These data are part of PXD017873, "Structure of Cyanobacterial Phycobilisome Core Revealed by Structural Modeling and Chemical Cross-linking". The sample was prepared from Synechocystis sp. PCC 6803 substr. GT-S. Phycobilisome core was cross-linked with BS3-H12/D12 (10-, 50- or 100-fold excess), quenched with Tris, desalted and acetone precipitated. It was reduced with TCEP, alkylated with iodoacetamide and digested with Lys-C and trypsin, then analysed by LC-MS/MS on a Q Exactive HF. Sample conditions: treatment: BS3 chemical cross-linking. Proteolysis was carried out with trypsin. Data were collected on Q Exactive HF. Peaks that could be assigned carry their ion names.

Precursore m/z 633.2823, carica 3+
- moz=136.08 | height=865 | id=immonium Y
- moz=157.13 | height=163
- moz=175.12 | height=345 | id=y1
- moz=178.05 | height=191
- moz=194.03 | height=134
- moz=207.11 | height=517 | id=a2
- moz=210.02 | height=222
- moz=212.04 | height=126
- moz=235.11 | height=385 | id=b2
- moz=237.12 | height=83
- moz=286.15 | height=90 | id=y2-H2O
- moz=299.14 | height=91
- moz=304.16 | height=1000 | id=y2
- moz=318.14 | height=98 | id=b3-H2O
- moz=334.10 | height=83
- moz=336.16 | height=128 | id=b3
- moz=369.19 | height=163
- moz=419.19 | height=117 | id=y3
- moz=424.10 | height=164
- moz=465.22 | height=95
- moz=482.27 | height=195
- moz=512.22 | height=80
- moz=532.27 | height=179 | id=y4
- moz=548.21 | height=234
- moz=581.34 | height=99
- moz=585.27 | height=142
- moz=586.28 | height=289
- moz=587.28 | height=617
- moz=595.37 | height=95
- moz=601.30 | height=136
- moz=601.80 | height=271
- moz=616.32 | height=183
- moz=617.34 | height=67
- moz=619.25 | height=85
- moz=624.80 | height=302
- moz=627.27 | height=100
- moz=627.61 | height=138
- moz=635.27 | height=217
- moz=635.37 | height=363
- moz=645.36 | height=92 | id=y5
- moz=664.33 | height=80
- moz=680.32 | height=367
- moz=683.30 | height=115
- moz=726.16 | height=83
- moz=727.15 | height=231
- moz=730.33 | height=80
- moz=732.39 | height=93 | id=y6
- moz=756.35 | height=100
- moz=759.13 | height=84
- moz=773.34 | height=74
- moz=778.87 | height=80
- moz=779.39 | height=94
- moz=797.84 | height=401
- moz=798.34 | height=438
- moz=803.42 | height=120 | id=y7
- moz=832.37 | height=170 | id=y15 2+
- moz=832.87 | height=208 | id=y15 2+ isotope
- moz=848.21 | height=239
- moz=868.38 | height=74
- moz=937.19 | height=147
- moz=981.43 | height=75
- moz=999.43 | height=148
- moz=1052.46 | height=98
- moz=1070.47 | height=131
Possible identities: {"YATYAMLAGDASILDER plus a calcium ion in place of two protons (+37.947 Da), site not determined": 0.90}
Protein match: Allophycocyanin beta chain (apcB, Q01952)
Taxon: Synechocystis sp.